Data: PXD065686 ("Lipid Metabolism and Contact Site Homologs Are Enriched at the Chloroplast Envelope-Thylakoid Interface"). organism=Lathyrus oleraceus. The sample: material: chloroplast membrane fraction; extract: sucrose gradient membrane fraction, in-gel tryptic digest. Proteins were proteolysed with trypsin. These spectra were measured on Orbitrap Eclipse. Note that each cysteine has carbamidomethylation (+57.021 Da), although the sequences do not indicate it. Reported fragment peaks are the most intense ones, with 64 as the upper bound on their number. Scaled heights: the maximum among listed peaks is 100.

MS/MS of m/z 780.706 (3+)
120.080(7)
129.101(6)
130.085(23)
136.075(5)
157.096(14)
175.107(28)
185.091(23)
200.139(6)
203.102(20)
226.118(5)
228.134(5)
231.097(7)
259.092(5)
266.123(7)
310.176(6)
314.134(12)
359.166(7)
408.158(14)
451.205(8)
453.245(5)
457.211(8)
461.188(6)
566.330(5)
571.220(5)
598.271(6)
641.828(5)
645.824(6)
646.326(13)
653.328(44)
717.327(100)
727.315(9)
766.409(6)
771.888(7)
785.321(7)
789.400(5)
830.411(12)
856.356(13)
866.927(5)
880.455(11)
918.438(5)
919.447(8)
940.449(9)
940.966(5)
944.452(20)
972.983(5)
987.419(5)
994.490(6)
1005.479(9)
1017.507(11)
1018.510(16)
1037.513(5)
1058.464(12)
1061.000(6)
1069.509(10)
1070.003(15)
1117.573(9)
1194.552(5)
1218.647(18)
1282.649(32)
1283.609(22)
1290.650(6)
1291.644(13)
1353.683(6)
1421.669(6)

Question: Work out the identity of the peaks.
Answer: 310.176 = y2 | 457.211 = y3 | 717.327 = y5 | 359.166 = y5++ | 830.411 = y6 | 944.452 = y7 | 1282.649 = y11 | 641.828 = y11++ | 1353.683 = y12 | 866.927 = y16++ | 1069.509 = y19++ | 203.102 = b2 | 461.188 = b4 | 987.419 = b9 | 129.101 = y1-H2O | 130.085 = y1-NH3 | 653.328 = y5-CH4SO | 766.409 = y6-CH4SO | 880.455 = y7-CH4SO | 1218.647 = y11-CH4SO | 1061.000 = y19-NH3++ | 185.091 = b2-H2O | 314.134 = b3-H2O | 175.107 = a2 | 200.139 = IN-CO internal | 226.118 = APG internal | 228.134 = IN internal | 231.097 = TE internal | 259.092 = EE internal | 266.123 = AGH internal | 408.158 = PYM[Oxidation] internal | 453.245 = PGAIN internal | 566.330 = PGAINI internal | 571.220 = PYM[Oxidation]Y internal | 120.080 = immonium F | 136.075 = immonium Y | 1070.003 = y19++ 13C

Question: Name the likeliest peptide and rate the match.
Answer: TTEEFNAGHAPGAINIPYM[Oxidation]YK 0.99

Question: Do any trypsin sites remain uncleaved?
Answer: Zero.